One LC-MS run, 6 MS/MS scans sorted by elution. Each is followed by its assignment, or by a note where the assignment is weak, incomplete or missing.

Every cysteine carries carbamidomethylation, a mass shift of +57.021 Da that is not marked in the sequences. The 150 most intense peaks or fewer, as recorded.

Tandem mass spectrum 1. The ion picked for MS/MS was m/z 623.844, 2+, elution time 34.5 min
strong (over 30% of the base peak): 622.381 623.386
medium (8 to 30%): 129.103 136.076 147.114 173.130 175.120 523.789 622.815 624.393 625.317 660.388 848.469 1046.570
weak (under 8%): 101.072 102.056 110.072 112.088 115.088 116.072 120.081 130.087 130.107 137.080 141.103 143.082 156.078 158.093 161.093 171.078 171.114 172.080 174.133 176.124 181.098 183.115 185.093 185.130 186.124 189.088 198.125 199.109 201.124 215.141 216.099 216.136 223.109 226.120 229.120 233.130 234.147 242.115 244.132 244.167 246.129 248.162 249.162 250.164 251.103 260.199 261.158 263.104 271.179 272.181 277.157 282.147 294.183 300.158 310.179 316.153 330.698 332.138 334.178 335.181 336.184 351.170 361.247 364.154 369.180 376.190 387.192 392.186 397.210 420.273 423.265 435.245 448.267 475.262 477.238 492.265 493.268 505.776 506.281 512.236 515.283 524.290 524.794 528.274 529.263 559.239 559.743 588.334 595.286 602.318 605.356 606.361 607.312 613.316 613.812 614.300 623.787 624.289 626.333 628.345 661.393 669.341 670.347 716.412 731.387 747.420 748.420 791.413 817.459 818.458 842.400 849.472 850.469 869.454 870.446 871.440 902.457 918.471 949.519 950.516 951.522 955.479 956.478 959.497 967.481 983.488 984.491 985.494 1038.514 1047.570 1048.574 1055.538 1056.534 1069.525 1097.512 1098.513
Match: SIPTTSPYRPK
ID confidence: 0.95
Runners-up: none
Chemical formula: C56H91N15O17
Matched intensity: 28%
Bonds covered: 7 of 10
Protein: Uncharacterized protein (CAALFM_C307920WA, A0A1D8PKZ6)
Neutral mass: 1245.673 Da
Fragment matches: 136.076 -> immonium Y, 129.103 -> y1-H2O+, 173.130 -> a2+, 147.114 -> y1+, 848.469 -> y7+, 523.789 -> y9++, 660.388 -> y5+, 1046.570 -> y9+, 949.519 -> y8+, 524.290 -> y9++ M+1, 130.087 -> y1-NH3+, 747.420 -> y6+, 849.472 -> y7+ M+1, 1047.570 -> y9+ M+1, 282.147 -> internal-PTT-H2O, 950.516 -> y8+ M+1, 201.124 -> b2+, 661.393 -> y5+ M+1, 137.080 -> immonium Y M+1, 748.420 -> y6+ M+1, 524.794 -> y9++ M+2, 1048.574 -> y9+ M+2, 112.088 -> immonium R-NH3, 174.133 -> a2+ M+1, 330.698 -> y5++, 850.469 -> y7+ M+2, 951.522 -> y8+ M+2, 387.192 -> internal-PTTS, 300.158 -> internal-PTT, 183.115 -> b2-H2O+, 244.167 -> y2+, 475.262 -> y8++, 130.107 -> y1-H2O+ M+1

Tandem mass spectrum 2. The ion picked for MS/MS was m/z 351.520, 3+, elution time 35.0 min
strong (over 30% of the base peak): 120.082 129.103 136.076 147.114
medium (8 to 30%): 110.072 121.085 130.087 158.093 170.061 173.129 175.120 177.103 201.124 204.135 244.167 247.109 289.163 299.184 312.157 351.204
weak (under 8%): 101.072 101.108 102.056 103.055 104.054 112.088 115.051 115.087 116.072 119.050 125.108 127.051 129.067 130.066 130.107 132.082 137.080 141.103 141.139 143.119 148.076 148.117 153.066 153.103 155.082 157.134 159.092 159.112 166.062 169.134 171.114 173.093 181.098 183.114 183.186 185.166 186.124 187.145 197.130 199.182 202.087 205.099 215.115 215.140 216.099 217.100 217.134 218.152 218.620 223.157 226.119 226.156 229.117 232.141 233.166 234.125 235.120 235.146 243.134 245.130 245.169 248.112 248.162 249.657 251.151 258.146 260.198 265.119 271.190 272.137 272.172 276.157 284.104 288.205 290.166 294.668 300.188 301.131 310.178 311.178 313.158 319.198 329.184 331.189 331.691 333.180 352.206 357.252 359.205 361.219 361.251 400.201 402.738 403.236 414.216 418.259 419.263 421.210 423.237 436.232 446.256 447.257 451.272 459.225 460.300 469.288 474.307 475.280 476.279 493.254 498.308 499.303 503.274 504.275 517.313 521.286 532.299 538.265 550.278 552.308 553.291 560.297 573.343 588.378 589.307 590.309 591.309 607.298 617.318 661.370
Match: EYVYHITK
ID confidence: 0.25
Runners-up: none
Neutral mass: 1051.538 Da
Fragment matches: 136.076 -> immonium Y, 147.114 -> y1+, 129.103 -> y1-H2O+, 130.087 -> y1-NH3+, 110.072 -> immonium H, 137.080 -> immonium Y M+1, 248.162 -> y2+, 102.056 -> a1+, 116.072 -> y2-NH3++, 498.308 -> y4+, 249.657 -> y4++, 414.216 -> internal-YHI, 331.189 -> y5++, 661.370 -> y5+, 265.119 -> a2+, 148.117 -> y1+ M+1, 130.107 -> y1-H2O+ M+1, 400.201 -> internal-VYH, 101.108 -> immonium K, 361.251 -> y3+, 331.691 -> y5++ M+1

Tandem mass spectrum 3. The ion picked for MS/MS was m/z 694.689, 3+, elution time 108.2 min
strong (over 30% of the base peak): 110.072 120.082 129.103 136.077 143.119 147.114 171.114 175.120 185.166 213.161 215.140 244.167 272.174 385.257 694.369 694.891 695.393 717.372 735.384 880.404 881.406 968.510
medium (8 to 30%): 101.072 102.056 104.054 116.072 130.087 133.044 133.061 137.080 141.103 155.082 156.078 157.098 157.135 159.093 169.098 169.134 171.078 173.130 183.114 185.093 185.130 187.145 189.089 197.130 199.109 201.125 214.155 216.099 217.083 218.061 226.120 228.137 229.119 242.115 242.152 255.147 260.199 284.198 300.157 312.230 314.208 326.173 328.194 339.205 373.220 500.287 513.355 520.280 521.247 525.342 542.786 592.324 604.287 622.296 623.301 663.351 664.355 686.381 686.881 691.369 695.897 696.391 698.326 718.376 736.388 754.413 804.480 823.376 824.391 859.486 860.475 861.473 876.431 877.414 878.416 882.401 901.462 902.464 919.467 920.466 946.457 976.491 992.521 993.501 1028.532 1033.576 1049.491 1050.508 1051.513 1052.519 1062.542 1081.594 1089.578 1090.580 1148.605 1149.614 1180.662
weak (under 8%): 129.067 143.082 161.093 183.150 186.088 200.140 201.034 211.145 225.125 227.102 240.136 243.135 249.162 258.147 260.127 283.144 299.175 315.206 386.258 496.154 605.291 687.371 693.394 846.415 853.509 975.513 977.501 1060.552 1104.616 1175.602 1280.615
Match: no peptide assigned
Neutral mass: 2081.045 Da

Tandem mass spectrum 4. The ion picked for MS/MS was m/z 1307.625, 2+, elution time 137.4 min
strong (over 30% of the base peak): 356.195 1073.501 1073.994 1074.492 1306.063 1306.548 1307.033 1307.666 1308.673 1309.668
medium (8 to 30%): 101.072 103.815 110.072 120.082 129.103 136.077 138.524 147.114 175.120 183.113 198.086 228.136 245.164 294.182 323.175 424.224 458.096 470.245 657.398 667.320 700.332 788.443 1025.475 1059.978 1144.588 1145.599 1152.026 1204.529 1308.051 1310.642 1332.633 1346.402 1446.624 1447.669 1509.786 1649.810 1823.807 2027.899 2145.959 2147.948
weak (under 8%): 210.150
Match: LNQLPPQFTNEQEFLDFENYK
ID confidence: 0.80
Runners-up: none
Neutral mass: 2613.235 Da
Fragment matches: 1073.994 -> y17++ M+1, 1073.501 -> y17++, 356.195 -> b3+, 1074.492 -> y17++ M+2, 101.072 -> immonium Q, 129.103 -> y1-H2O+, 228.136 -> b2+, 120.082 -> immonium F, 700.332 -> y5+, 136.077 -> immonium Y, 323.175 -> internal-PPQ, 147.114 -> y1+, 2145.959 -> y17+, 1332.633 -> y10+, 470.245 -> internal-PPQF, 1823.807 -> y14+, 424.224 -> y3+

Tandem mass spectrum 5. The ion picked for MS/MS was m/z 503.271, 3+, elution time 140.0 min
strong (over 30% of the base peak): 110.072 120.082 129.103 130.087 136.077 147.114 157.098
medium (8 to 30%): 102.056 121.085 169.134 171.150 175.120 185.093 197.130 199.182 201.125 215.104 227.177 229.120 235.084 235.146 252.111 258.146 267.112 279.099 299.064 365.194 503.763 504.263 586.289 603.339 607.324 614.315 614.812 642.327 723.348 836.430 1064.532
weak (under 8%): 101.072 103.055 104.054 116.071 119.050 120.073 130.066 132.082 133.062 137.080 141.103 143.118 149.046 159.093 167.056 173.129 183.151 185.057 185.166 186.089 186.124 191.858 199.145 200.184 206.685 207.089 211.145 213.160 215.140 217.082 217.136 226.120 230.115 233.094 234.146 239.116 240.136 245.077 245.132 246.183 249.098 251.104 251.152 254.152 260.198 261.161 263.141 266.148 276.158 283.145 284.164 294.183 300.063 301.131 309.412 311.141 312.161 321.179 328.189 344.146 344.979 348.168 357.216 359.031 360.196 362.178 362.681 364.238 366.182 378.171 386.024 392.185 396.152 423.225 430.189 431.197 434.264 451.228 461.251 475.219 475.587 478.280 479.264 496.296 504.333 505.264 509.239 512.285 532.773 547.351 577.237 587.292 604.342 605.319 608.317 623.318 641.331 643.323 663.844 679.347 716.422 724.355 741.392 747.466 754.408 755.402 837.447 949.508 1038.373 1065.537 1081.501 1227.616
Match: no reliable match
Neutral mass: 1506.791 Da
A peptide near this m/z would explain some peaks: SPVYDLLHYFEK/3 at m/z 504.26, with 147.114 -> y1+, 185.093 -> b2+, 276.158 -> y2+, 423.225 -> y3+, 586.289 -> y4+, 723.348 -> y5+, 836.430 -> y6+, 949.508 -> y7+

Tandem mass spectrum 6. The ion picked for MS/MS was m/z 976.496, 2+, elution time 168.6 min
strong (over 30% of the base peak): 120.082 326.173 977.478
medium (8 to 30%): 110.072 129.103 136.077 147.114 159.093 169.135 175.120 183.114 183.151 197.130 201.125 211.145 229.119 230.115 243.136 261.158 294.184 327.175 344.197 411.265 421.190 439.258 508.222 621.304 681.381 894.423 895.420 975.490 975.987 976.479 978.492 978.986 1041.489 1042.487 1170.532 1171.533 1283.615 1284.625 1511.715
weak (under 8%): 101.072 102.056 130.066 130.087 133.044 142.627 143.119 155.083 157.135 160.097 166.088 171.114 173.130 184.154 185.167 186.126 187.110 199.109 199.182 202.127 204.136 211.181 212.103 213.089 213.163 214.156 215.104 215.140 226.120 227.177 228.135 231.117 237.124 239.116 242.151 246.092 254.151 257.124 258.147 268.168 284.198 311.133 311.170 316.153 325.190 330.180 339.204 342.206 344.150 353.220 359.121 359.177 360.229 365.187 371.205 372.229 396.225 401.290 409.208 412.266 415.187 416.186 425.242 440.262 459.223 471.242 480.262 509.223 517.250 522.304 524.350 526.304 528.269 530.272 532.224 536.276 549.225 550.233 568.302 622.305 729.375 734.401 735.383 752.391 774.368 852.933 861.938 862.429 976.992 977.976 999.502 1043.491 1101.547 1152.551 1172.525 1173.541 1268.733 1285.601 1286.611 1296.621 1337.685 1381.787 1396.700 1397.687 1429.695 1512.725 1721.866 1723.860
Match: none found
Neutral mass: 1950.977 Da
A peptide near this m/z would explain some peaks: EVPLDILEFCILSCGGK/2 at m/z 975.50, with 147.114 -> y1+, 204.136 -> y2+, 229.119 -> b2+, 261.158 -> y3+, 326.173 -> b3+, 421.190 -> y4+, 439.258 -> b4+, 508.222 -> y5+, 621.304 -> y6+, 894.423 -> y8+, 1041.489 -> y9+, 1170.532 -> y10+, 1283.615 -> y11+, 1396.700 -> y12+, 1511.715 -> y13+, 1721.866 -> y15+

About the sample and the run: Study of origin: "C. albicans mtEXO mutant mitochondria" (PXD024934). organism=Candida albicans. Experimental condition: material: isolated mitochondria; extract: FASP trypsin digest. Protease: trypsin. MS2 spectra: HCD, acquired on LTQ Orbitrap Elite.